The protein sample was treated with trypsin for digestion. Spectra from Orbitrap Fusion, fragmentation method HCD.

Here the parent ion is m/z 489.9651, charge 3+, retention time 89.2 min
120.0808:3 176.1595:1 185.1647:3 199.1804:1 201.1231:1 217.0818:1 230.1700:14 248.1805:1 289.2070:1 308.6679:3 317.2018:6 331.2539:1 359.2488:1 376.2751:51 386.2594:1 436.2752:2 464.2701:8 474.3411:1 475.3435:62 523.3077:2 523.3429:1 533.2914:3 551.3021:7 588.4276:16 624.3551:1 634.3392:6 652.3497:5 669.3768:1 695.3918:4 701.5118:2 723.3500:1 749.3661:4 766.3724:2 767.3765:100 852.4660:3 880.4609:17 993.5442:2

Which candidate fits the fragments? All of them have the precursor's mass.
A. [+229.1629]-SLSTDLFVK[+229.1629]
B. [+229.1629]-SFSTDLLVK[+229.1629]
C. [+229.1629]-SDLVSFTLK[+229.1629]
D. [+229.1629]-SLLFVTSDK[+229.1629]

B, i.e. [+229.1629]-SFSTDLLVK[+229.1629]. How many b and y ions match? 4 for A, 11 for B, 2 for C and 2 for D.

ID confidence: almost certain, 99%
Peaks accounted for:
y1: 376.2751
y2: 475.3435
y3: 588.4276
y4: 701.5118
b1: 317.2018
b2: 464.2701
b3: 551.3021
b4: 652.3497
b5: 767.3765
b6: 880.4609
b7: 993.5442
y1-17: 359.2488
b3-18: 533.2914
b4-18: 634.3392
b5-18: 749.3661
a1: 289.2070
a2: 436.2752
a3: 523.3077
a4: 624.3551
a6: 852.4660
TD internal: 217.0818
immonium F: 120.0808
intact tag: 230.1700